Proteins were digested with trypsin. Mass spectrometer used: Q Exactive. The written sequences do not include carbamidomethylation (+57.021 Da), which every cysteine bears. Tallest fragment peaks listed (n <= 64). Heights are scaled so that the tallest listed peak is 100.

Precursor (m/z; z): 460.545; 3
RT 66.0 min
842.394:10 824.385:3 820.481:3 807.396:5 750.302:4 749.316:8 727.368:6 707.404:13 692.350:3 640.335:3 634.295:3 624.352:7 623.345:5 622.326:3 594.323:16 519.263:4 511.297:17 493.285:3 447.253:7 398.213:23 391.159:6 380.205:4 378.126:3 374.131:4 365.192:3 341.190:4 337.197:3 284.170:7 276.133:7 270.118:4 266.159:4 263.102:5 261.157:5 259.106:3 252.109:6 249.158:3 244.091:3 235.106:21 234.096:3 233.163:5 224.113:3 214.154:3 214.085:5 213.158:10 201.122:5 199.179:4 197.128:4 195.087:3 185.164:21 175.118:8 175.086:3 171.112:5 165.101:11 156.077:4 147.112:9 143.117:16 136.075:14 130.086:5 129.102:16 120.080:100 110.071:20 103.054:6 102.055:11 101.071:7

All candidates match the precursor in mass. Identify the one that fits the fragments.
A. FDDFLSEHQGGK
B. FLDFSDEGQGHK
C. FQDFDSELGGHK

The peptide is FQDFDSELGGHK (C).

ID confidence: 0.99
Fragment matches: {"147.11": "y1 +K", "284.17": "y2 +H", "341.19": "y3 +G", "398.21": "y4 +G", "511.30": "y5 +L", "640.34": "y6 +E", "727.37": "y7 +S", "842.39": "y8 +D", "276.13": "b2 +FQ", "391.16": "b3 +D", "129.10": "y1-H2O", "130.09": "y1-NH3", "266.16": "y2-H2O", "380.21": "y4-H2O", "622.33": "y6-H2O", "824.39": "y8-H2O", "259.11": "b2-NH3", "374.13": "b3-NH3", "143.12": "int(LG-CO)", "171.11": "int(LG)", "195.09": "int(GH)", "235.11": "int(DF-CO)", "244.09": "int(QD)", "252.11": "int(GGH)", "263.10": "int(DF)", "365.19": "int(LGGH)", "378.13": "int(DFD)", "101.07": "immonium Q", "102.06": "immonium E", "110.07": "immonium H", "120.08": "immonium F"}